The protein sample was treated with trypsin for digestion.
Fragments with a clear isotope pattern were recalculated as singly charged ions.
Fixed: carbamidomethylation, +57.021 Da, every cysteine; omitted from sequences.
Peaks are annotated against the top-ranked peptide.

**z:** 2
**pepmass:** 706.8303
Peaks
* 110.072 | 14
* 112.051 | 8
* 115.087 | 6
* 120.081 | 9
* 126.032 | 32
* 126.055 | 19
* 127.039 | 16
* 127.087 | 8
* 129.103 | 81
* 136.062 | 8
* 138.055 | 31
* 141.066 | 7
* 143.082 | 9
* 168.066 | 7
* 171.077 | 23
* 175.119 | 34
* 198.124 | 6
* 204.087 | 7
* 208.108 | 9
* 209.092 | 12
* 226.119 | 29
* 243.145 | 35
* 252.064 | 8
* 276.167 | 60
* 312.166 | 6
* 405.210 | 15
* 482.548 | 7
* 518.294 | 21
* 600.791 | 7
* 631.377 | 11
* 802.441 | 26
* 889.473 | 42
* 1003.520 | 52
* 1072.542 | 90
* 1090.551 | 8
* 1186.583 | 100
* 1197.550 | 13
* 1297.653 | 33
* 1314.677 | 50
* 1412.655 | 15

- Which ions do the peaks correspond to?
    175.119 y1
  226.119 b2-NH3
  243.145 b2
  276.167 y2
  312.166 b3-H3PO4
  405.210 y3
  518.294 y4
  631.377 y5
  802.441 y7
  889.473 y8
  1003.520 y9
  1072.542 y10-H3PO4
  1186.583 y11-H3PO4
  1412.655 precursor

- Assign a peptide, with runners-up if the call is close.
  KNS[+79.9663]NSGNILETR (99%)

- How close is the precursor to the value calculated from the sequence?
  Against the calculated m/z of 706.8301, the error is +0.3 ppm.

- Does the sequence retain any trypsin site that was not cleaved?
  The count is 1, after K1.